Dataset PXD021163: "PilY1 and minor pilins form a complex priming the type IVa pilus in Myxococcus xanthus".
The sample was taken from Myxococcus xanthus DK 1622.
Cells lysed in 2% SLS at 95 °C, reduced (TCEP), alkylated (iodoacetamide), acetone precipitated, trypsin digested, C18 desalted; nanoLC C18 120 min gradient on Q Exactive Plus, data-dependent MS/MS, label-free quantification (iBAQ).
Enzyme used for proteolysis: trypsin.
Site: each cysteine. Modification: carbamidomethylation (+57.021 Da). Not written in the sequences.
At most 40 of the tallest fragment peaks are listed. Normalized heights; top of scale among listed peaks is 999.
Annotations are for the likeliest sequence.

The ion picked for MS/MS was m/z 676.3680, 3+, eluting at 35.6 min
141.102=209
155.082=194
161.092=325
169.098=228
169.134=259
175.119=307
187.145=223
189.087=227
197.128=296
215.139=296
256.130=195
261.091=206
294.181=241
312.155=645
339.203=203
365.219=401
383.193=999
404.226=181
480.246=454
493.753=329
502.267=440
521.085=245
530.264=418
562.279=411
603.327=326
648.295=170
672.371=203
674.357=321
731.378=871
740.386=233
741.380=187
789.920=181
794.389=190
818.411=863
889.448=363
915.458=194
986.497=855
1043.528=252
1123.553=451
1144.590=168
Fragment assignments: [(141.102, "int(PA-CO)"), (155.082, "int(GP)"), (169.098, "int(PA)"), (175.119, "y1"), (187.145, "a2"), (197.128, "b2-H2O"), (215.139, "b2"), (256.130, "int(TGP)"), (404.226, "y3"), (493.753, "y10²⁺"), (603.327, "y5"), (674.357, "y6"), (731.378, "y7"), (818.411, "y8"), (889.448, "y9"), (986.497, "y10"), (1043.528, "y11")]
Suggested sequence: LTLQATVGVTGPASGAAQTQR
Conf.: 0.99
Mods: none
Molecular formula: C85H147N27O30
Monoisotopic mass: 2026.0807 Da
Precursor error: +0.7 ppm
Matched intensity: 46%
Backbone bonds with an ion: 10 of 20
Protein match: Lipid A deacylase LpxR family protein (MXAN_3807, Q1D5T4)
Organism: Myxococcus xanthus
Order not shown by the fragments: L1-T2, L3-T10, A17-Q18, T19-Q20